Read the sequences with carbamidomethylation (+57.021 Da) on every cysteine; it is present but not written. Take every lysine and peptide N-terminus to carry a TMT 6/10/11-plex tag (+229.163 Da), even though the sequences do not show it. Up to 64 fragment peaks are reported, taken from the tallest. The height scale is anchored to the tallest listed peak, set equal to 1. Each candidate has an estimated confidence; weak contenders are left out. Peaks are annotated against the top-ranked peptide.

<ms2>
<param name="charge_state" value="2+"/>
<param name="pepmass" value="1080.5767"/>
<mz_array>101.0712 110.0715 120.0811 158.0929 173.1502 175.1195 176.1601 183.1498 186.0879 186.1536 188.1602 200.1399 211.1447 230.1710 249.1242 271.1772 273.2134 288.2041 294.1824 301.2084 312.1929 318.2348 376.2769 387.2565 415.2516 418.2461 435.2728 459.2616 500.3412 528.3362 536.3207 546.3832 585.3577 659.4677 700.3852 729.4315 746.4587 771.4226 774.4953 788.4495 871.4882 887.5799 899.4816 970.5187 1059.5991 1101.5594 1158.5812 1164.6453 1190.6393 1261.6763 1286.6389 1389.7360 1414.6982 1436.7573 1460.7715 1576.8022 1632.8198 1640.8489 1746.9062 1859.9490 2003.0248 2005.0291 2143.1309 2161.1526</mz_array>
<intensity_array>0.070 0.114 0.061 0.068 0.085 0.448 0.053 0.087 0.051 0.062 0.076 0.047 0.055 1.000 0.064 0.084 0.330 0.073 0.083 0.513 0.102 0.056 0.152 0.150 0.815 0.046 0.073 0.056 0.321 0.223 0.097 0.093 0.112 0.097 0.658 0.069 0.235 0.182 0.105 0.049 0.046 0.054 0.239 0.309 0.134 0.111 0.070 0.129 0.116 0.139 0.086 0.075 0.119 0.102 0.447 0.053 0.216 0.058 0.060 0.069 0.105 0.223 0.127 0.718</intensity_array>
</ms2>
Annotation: 101.0712 -> Q immonium | 120.0811 -> F immonium | 158.0929 -> y(1)-NH3 | 175.1195 -> y(1) | 183.1498 -> int(PI-CO) | 186.0879 -> int(GQ) | 211.1447 -> int(PI) | 230.1710 -> intact tag | 249.1242 -> int(TF) | 271.1772 -> y(2)-NH3 | 273.2134 -> a(1) | 288.2041 -> y(2) | 294.1824 -> int(PIT-H2O) | 301.2084 -> b(1) | 312.1929 -> int(PIT) | 387.2565 -> a(2) | 415.2516 -> b(2) | 418.2461 -> y(3)-NH3 | 435.2728 -> y(3) | 459.2616 -> int(PITF) | 500.3412 -> a(3) | 528.3362 -> b(3) | 536.3207 -> y(4) | 585.3577 -> b(4) | 700.3852 -> b(5) | 729.4315 -> y(6)-NH3 | 746.4587 -> y(6) | 771.4226 -> b(6) | 871.4882 -> a(7) | 899.4816 -> b(7) | 970.5187 -> b(8) | 1059.5991 -> y(9) | 1101.5594 -> b(9) | 1158.5812 -> b(10) | 1190.6393 -> y(10) | 1261.6763 -> y(11) | 1286.6389 -> b(11) | 1389.7360 -> y(12) | 1414.6982 -> b(12) | 1460.7715 -> y(13) | 1632.8198 -> y(15) | 1859.9490 -> y(17)
Peptide candidates: {"ANIGDAQAMGQQPITFLR": 0.99}
Theoretical neutral mass: 2159.1360 Da
Explained intensity: 76%
Organism: Homo sapiens
Order not shown by the fragments: P13-I14

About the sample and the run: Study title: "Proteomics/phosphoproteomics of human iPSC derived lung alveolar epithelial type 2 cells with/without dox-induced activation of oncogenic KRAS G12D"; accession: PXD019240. The biological source of the sample is Homo sapiens. Sample conditions: strain: iPSC line with NKX2-1 GFP and SFTPC tdTomato reporters; material: iPSC-derived alveolar epithelial type 2 cells; genotype: doxycycline-inducible KRAS G12D in AAVS1; extract: whole proteome; tmt mix: doxycycline vs vehicle. Digestion was done with trypsin. The mass spectrometer was Q Exactive HF-X. Multiply charged fragments may be listed at their singly charged m/z, since the data were charge-deconvoluted.